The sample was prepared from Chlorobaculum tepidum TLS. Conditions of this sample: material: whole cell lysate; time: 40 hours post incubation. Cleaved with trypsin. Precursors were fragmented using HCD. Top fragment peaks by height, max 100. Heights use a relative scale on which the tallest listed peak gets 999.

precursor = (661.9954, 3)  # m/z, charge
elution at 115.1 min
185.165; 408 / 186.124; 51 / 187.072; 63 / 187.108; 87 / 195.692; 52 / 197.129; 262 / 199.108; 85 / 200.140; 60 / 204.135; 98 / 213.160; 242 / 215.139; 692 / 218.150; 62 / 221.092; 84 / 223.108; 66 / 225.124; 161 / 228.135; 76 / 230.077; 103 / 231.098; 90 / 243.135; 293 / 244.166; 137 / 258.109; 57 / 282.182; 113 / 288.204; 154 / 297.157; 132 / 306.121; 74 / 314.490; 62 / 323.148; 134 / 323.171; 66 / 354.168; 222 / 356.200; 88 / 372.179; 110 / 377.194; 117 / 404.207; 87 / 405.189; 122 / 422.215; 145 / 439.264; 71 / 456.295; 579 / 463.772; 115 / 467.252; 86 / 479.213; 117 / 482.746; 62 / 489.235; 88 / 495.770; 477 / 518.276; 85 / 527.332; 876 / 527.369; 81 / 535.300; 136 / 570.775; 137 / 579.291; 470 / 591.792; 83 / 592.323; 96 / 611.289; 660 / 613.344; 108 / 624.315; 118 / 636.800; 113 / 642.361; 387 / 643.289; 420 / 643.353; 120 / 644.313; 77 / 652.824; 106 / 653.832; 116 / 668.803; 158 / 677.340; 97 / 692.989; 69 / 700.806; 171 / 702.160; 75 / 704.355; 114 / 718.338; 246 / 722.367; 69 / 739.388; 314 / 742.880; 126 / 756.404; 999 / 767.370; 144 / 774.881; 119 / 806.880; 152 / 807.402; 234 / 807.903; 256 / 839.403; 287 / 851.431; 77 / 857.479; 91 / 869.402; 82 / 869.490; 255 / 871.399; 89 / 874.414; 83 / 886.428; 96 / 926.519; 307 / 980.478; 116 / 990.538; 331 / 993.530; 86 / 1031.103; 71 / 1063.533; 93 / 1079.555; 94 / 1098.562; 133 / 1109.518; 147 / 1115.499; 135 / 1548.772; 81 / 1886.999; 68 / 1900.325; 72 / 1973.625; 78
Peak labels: y2 +LR 288.204 | y4 +PA 456.295 | y5 +A 527.332 | y6 +D 642.361 | y7 +N 756.404 | y8 +I 869.490 | y11 +GDG 1098.562 | b3 +QGH 323.148 | b4 +V 422.215 | b5 +I 535.300 | b6 +G 592.323 | b7 +F 739.388 | b8 +M(+15.99) 886.428 | b11 +GDG 1115.499 | y4-NH3 439.264 | b3-NH3 306.121 | b4-H2O 404.207 | b4-NH3 405.189 | b5-NH3 518.276 | b7-NH3 722.367 | b8-NH3 869.402 | internal-GDG 230.077 | internal-PAL 282.182
Proposed peptide: QGHVIGFM(+15.99)GDGINDAPALR
Estimated confidence: almost certain, 99%
Other candidates: none found
Modified residues: oxidation on M8
Calculated monoisotopic mass: 1982.9632 Da
Residues whose order the peaks leave open: Q1-H3, G9-G11, P16-A17, L18-R19